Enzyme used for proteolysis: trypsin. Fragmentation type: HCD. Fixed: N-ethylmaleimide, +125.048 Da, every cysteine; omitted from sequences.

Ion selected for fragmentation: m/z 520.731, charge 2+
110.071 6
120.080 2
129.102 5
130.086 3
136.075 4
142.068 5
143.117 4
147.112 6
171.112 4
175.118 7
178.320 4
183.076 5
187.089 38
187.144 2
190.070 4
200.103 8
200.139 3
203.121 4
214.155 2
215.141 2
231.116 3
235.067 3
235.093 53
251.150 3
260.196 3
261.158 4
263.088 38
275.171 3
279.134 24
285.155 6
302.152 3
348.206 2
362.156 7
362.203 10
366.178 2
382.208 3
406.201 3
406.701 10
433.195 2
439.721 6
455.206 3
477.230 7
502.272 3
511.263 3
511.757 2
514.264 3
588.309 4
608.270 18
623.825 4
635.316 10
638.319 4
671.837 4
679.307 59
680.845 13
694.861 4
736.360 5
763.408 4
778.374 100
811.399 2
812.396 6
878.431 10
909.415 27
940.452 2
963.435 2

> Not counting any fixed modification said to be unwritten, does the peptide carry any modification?
Negative.

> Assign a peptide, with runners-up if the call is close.
MMVAMDSGAK, very strong

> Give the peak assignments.
147.112 [y1]; 275.171 [y3]; 362.203 [y4]; 477.230 [y5]; 608.270 [y6]; 679.307 [y7]; 778.374 [y8]; 909.415 [y9]; 455.206 [y9²⁺]; 263.088 [b2]; 362.156 [b3]; 433.195 [b4]; 129.102 [y1-H2O]; 130.086 [y1-NH3]; 200.139 [y2-H2O]; 235.093 [a2]; 143.117 [internal VA-CO]; 171.112 [internal VA]; 203.121 [internal MV-CO]; 231.116 [internal MV]; 302.152 [internal MVA]

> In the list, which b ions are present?
b2, b3 and b4.

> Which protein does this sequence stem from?
Histidine biosynthesis trifunctional protein (AAT19DRAFT_11646, A0A2S9ZW91, Rhodotorula toruloides), residues 659 to 668 (shared; other genes: 3).

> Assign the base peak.
m/z 778.374 is assigned as y8, that is, the last 8 residues (VAMDSGAK), charge 1+.